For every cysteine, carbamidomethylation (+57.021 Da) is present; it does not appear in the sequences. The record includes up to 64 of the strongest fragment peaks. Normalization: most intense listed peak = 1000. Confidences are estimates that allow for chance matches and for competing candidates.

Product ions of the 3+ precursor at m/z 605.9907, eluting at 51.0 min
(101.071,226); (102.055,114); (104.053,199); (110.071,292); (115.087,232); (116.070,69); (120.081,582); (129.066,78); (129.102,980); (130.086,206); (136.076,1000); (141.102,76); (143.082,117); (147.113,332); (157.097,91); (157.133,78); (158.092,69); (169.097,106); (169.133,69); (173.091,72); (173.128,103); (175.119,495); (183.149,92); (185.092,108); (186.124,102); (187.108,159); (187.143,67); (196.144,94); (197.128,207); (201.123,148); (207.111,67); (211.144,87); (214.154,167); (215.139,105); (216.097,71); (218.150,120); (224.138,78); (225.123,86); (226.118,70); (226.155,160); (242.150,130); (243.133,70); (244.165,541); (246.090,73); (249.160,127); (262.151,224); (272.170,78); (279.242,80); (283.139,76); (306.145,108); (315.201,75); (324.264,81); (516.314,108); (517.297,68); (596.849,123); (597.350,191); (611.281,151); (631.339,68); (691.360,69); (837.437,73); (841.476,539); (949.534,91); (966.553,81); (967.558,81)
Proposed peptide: AAYLQENGKPLDEVLR
Probability correct: 90%
PTMs: none | Chemical formula: C80H130N22O26 | Calculated monoisotopic mass: 1814.9527 Da | Precursor error: -1.3 ppm | Backbone bonds with an ion: 6 of 15 | Neutral mass: 1814.950 Da
Fragment ions: 101.071 -> imm Q; 102.055 -> imm E; 115.087 -> a2; 136.076 -> imm Y; 143.082 -> b2; 158.092 -> y1-NH3; 175.119 -> y1; 306.145 -> b3; 516.314 -> y4; 631.339 -> y5; 841.476 -> y7

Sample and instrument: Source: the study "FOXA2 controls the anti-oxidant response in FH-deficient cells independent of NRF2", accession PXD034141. The material is from Mus musculus. Sample details: strain: Fh1-/- clone 1 cell line; material: cells; genotype: Fh1 knockout; time: 48 hours culture; extract: RIME immunoprecipitation, on-bead tryptic digest. The enzyme used for digestion was trypsin. Spectra were recorded on Q Exactive HF using HCD fragmentation.